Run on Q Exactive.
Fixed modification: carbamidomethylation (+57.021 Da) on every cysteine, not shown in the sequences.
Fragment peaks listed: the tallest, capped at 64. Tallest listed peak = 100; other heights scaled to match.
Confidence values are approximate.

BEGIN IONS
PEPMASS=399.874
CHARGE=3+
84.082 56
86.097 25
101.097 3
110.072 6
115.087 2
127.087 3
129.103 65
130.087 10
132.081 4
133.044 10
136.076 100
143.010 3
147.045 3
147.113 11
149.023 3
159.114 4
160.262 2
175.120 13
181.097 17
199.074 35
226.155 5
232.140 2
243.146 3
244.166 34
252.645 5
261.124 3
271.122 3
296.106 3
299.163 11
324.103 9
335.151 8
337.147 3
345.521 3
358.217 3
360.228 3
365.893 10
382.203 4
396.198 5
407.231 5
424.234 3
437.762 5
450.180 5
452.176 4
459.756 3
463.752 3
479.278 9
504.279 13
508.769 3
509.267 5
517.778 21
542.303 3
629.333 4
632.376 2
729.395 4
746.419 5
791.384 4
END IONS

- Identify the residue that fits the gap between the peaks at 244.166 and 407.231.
  Spacing 163.065 -> tyrosine (Y), residue mass 163.063.

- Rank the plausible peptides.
  YCKNKPYPK
Match confidence: 99%

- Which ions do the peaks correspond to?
  84.082: imm(K-NH3), 129.103: y1-H2O, 130.087: y1-NH3, 133.044: imm(C(cam)), 136.076: imm(Y), 147.113: y1, 226.155: y2-H2O, 243.146: internal KN, 244.166: y2, 252.645: y4²⁺, 261.124: internal PY, 296.106: a2, 324.103: b2, 345.521: y8³⁺, 396.198: b6²⁺, 407.231: y3, 437.762: y7²⁺, 504.279: y4, 509.267: y8-NH3²⁺, 517.778: y8²⁺, 632.376: y5, 729.395: y6-NH3, 746.419: y6, 791.384: b6